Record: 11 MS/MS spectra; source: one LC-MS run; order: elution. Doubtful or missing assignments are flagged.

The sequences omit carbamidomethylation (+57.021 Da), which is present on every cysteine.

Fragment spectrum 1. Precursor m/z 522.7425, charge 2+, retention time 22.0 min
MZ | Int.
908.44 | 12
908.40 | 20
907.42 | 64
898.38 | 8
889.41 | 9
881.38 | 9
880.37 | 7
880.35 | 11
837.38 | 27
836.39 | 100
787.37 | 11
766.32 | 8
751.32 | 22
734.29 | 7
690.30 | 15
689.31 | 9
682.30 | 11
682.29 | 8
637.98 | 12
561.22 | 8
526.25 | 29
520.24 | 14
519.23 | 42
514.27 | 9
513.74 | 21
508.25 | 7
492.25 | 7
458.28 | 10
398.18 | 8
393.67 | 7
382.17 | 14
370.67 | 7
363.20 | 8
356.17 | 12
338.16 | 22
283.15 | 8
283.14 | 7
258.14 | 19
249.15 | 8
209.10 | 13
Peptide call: HAFYYSEK [99%]
Mass error: -0.8 ppm; Cleavages seen: 6 of 7; Protein: Serine/threonine specific protein phosphatases domain-containing protein (NEF87_001228, A0ABY6HNQ9)
Annotated peaks: 526.25 [y4]; 689.31 [y5 +Y]; 836.39 [y6 +F]; 907.42 [y7 +A]; 209.10 [b2 +HA]; 356.17 [b3 +F]; 519.23 [b4 +Y]; 682.30 [b5 +Y]; 898.38 [b7 +SE]; 258.14 [y2-H2O]; 889.41 [y7-H2O]; 338.16 [b3-H2O]; 751.32 [b6-H2O]; 880.37 [b7-H2O]; 513.74 [prec-H2O++]

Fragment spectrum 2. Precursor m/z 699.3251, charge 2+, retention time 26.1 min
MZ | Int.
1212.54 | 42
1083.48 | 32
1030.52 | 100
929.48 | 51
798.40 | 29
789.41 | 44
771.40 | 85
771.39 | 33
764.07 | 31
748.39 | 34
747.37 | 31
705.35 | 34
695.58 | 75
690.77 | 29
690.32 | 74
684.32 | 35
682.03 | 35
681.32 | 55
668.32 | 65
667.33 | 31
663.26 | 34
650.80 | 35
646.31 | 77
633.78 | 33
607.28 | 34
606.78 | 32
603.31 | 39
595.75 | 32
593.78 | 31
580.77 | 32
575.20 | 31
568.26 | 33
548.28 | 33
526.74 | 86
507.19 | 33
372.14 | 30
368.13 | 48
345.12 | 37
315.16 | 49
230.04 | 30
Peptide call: YGM[+15.9949]TGTAPEGLER [90%]
Mass error: +4.6 ppm; Cleavages seen: 4 of 12; Protein: Tubulin-like protein CetZ (NEF87_000709, A0ABY6HLN9)
Annotated peaks: 603.31 [y5]; 771.40 [y7 +AP]; 929.48 [y9 +GT]; 1030.52 [y10 +T]; 368.13 [b3 +YGM[+15.9949]]; 580.77 [y11-NH3++]; 690.32 [prec-H2O++]

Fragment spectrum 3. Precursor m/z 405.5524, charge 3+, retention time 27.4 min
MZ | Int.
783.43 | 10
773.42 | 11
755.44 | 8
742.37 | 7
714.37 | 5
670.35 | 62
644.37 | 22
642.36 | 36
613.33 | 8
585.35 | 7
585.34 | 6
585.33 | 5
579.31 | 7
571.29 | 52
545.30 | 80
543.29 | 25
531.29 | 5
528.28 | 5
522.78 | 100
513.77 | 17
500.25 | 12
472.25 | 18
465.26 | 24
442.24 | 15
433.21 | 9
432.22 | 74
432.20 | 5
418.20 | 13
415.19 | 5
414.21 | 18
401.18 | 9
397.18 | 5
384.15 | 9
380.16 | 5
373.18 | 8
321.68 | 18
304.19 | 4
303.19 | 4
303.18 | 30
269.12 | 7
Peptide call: GLDREVLEQR [99%]
Mass error: -5.0 ppm; Cleavages seen: 8 of 9; Protein: NAD(P)H-quinone oxidoreductase subunit I, chloroplastic (NEF87_001209, A0ABY6HR14)
Annotated peaks: 303.18 [y2 +QR]; 432.22 [y3 +E]; 545.30 [y4 +L]; 644.37 [y5 +V]; 773.42 [y6 +E]; 465.26 [y7++ +R]; 522.78 [y8++ +D]; 579.31 [y9++ +L]; 442.24 [b4]; 571.29 [b5 +E]; 670.35 [b6 +V]; 783.43 [b7 +L]; 414.21 [y3-H2O]; 415.19 [y3-NH3]; 528.28 [y4-NH3]; 513.77 [y8-H2O++]; 543.29 [a5]; 642.36 [a6]; 755.44 [a7]; 401.18 [internal DRE]; 500.25 [internal DREV]

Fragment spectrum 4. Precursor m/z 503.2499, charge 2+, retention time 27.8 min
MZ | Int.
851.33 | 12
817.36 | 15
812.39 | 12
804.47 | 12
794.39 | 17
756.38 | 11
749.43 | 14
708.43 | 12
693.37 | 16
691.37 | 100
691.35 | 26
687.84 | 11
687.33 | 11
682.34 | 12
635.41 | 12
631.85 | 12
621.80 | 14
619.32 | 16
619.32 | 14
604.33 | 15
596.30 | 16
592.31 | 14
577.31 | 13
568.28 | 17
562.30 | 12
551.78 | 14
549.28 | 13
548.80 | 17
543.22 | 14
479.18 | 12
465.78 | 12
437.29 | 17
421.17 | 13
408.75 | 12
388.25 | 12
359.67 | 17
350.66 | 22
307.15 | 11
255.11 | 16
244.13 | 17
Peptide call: AGWSSEQLK [90%]
Mass error: -7.4 ppm; Cleavages seen: 3 of 8; Protein: Tetratricopeptide repeat protein (NEF87_004398, A0ABY6HX55)
Annotated peaks: 388.25 [y3 +QLK]; 604.33 [y5 +SE]; 691.37 [y6 +S]

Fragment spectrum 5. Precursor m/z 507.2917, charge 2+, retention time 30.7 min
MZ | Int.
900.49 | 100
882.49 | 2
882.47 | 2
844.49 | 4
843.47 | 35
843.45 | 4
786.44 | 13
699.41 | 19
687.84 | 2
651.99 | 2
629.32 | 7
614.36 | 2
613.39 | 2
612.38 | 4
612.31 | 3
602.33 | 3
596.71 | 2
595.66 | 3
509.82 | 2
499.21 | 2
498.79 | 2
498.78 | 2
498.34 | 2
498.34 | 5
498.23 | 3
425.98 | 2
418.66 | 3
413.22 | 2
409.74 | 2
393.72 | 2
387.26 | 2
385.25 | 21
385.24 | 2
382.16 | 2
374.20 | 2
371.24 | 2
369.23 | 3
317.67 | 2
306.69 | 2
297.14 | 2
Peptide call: IGGSSNLPIR [99%]
Mass error: +2.3 ppm; Cleavages seen: 7 of 9; Protein: Carboxypeptidase regulatory-like domain-containing protein (NEF87_003374, A0ABY6HX02)
Annotated peaks: 385.25 [y3 +PIR]; 498.34 [y4 +L]; 612.38 [y5 +N]; 306.69 [y5++]; 699.41 [y6 +S]; 786.44 [y7 +S]; 393.72 [y7++]; 843.47 [y8 +G]; 900.49 [y9 +G]; 629.32 [b7]; 882.49 [y9-H2O]; 498.23 [b6-H2O]; 499.21 [b6-NH3]; 612.31 [b7-NH3]; 498.78 [prec-NH3++]

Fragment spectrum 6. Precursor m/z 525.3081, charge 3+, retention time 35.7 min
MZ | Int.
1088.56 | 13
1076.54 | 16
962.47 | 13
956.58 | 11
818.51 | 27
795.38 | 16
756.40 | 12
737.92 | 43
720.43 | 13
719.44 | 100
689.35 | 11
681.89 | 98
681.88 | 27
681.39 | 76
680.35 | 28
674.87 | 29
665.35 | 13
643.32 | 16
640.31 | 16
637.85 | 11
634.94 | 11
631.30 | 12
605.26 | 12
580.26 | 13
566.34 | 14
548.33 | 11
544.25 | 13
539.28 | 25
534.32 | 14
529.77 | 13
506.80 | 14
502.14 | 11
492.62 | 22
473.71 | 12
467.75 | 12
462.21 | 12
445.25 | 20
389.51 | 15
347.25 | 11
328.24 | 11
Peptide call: VLSYVGHVPLYAKK [90%]
Mass error: -0.2 ppm; Cleavages seen: 5 of 13; Protein: Chromosome partition protein Smc (NEF87_004941, A0ABY6HYP9)
Annotated peaks: 719.44 [y6]; 818.51 [y7 +V]; 506.80 [y9++ +GH]; 681.39 [y12++ +SYV]; 737.92 [y13++ +L]; 756.40 [b7]; 445.25 [b4-H2O]; 681.89 [y12++ iso1]

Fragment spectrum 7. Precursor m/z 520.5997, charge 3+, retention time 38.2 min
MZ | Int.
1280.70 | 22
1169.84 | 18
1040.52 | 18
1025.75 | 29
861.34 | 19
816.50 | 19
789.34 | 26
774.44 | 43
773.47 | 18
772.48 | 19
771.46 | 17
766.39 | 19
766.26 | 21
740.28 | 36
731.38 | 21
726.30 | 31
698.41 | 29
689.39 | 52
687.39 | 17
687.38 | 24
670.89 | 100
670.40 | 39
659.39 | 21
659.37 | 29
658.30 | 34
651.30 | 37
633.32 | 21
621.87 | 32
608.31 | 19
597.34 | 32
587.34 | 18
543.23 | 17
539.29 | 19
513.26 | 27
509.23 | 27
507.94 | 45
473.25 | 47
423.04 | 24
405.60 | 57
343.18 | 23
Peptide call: YNHSVGMLALTPEK [60%]
Annotated peaks: 587.34 [y5]; 771.46 [y7 +LA]; 658.30 [b6]; 789.34 [b7 +M]; 633.32 [y12-NH3++]

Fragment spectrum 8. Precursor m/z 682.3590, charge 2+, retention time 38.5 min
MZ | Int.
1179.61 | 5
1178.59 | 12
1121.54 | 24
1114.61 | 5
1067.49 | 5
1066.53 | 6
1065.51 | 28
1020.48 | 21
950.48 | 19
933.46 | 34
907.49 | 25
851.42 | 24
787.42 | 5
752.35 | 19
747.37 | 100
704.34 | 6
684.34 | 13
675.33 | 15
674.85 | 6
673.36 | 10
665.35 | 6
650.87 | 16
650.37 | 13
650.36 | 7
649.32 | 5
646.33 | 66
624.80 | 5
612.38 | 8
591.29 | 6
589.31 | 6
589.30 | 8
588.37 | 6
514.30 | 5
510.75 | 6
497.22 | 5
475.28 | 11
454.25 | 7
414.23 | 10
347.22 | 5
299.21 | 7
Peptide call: GKLDVVEELM[+15.9949]SK [90%]
Mass error: -2.2 ppm; Cleavages seen: 5 of 11; Protein: Uncharacterized protein (NEF87_004051, A0ABY6HWK5)
Annotated peaks: 752.35 [y6]; 851.42 [y7 +V]; 950.48 [y8 +V]; 1065.51 [y9 +D]; 1178.59 [y10 +L]; 299.21 [b3 +GKL]; 414.23 [b4 +D]; 612.38 [b6 +VV]; 787.42 [y7-CH4SO]; 933.46 [y8-NH3]; 650.36 [prec-CH4SO++]; 673.36 [prec-H2O++]

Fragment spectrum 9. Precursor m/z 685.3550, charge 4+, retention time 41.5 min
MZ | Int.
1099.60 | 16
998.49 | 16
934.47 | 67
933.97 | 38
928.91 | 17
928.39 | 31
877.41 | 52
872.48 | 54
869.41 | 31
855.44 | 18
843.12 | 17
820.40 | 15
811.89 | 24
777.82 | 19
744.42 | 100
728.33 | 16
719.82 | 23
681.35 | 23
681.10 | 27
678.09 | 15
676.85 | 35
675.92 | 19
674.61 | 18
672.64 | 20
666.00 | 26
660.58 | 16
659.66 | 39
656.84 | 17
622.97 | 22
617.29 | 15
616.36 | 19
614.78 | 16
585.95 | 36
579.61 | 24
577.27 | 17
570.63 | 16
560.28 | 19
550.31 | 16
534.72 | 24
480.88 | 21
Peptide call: QITAEREQM[+15.9949]HSQLANLQQDLLQK [90%]
Mass error: +3.3 ppm; Cleavages seen: 6 of 22; Protein: Chromosome partition protein Smc (NEF87_002809, A0ABY6HSN6)
Annotated peaks: 616.36 [y5]; 744.42 [y6 +Q]; 872.48 [y7 +Q]; 1099.60 [y9 +NL]; 550.31 [y9++]; 728.33 [b12++]; 820.40 [b14++ +LA]; 877.41 [b15++ +N]; 933.97 [b16++ +L]; 622.97 [b16+++]; 855.44 [y7-NH3]; 719.82 [b12-NH3++]; 811.89 [b14-NH3++]; 681.10 [prec-NH3++++]; 681.35 [prec-NH3++++ iso1]; 934.47 [b16++ iso1]

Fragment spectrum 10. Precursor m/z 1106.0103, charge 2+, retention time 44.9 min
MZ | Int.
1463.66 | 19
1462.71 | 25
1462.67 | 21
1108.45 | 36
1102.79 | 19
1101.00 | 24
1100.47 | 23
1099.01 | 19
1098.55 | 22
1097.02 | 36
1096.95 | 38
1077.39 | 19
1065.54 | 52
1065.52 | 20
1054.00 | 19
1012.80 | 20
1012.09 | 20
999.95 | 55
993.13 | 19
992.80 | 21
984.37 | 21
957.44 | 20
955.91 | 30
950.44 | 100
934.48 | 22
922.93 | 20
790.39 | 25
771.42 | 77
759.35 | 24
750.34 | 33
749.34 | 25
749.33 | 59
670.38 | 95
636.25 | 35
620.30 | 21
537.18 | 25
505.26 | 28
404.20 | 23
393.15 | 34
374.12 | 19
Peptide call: VIYEDEPDNAMYTPDLTPK [90%]
Mass error: -1.3 ppm; Cleavages seen: 8 of 18; Protein: phenylalanine--tRNA ligase (NEF87_002479, A0ABY6HRR2)
Annotated peaks: 670.38 [y6]; 771.42 [y7 +T]; 934.48 [y8 +Y]; 1065.54 [y9 +M]; 1462.67 [y13]; 999.95 [y17++]; 505.26 [b4]; 620.30 [b5 +D]; 749.33 [b6 +E]; 1097.02 [prec-H2O++]; 537.18 [internal YEDE]

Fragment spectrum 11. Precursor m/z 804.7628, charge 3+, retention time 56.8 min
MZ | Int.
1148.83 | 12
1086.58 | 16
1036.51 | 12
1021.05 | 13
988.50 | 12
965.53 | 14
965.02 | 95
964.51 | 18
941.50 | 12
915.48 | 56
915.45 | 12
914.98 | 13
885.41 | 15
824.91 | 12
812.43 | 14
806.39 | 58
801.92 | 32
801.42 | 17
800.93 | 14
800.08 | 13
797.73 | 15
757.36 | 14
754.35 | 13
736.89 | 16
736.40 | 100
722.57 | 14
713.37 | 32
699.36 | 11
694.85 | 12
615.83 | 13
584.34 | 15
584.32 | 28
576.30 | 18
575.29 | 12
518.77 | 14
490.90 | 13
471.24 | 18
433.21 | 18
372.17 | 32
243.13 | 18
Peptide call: IEEIVEVEPPKIPM[+15.9949]DFAQALK [90%]
Mass error: +0.3 ppm; Cleavages seen: 9 of 20; Protein: ATP citrate synthase (NEF87_000072, A0ABY6HJT3)
Annotated peaks: 1036.51 [y9]; 518.77 [y9++]; 575.29 [y10++ +I]; 736.40 [y13++ +PPK]; 800.93 [y14++ +E]; 914.98 [y16++ +EV]; 964.51 [y17++ +V]; 1021.05 [y18++ +I]; 243.13 [b2 +IE]; 372.17 [b3 +E]; 584.32 [b5 +IV]; 713.37 [b6 +E]; 812.43 [b7 +V]; 941.50 [b8 +E]; 801.92 [b14-H2O++]; 471.24 [internal EEIV]

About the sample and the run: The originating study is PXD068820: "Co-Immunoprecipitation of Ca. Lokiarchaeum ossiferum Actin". The sample was taken from Candidatus Lokiarchaeum ossiferum. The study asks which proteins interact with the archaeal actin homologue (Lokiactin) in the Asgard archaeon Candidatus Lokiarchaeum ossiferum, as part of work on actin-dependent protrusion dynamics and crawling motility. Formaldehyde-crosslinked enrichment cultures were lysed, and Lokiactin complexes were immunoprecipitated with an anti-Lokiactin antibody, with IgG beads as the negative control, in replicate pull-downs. Recorded for this sample: material: formaldehyde-crosslinked cell lysate; treatment: anti-Lokiactin antibody pull-down; extract: immunoprecipitation, on-bead digest. Digested with trypsin. Spectra were acquired on timsTOF HT.